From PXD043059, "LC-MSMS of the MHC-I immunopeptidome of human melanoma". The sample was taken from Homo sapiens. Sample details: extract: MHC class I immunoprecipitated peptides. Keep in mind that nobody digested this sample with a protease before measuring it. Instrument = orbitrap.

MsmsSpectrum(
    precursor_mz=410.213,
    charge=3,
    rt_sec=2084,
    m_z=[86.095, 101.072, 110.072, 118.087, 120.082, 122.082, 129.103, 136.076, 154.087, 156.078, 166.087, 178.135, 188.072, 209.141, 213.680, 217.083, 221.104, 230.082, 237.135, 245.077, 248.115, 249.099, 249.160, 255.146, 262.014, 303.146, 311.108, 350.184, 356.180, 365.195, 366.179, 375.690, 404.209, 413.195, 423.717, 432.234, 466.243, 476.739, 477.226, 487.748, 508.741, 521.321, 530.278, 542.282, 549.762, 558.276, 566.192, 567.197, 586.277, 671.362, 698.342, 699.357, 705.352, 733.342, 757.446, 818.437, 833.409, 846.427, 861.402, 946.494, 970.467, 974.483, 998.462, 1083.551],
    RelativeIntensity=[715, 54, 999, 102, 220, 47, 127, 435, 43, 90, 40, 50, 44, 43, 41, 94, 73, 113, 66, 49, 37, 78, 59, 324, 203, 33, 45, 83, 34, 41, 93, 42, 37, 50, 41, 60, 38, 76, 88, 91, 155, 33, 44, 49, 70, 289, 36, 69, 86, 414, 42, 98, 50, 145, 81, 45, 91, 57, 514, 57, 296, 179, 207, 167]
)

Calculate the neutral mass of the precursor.
1227.617 Da, i.e. (m/z − 1.00728) × 3.

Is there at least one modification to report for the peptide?
No.

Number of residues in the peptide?
Length: 9 residues.

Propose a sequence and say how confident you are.
IYREHFQHV
ID confidence: firm, 99%

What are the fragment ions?
118.087 y(1) +V | 255.146 y(2) +H | 530.278 y(4) +FQ | 476.739 y(7)++ +REH | 558.276 y(8)++ +Y | 699.357 b(5) | 350.184 b(5)++ | 846.427 b(6) +F | 423.717 b(6)++ | 974.483 b(7) +Q | 487.748 b(7)++ | 237.135 y(2)-H2O | 365.195 y(3)-H2O | 366.179 y(3)-NH3 | 549.762 y(8)-NH3++ | 249.160 a(2) | 671.362 a(5) | 818.437 a(6) | 946.494 a(7) | 404.209 p-H2O+++ | 413.195 internal-HFQ | 586.277 internal-YREH | 86.095 immonium L/I | 101.072 immonium Q | 110.072 immonium H | 120.082 immonium F | 136.076 immonium Y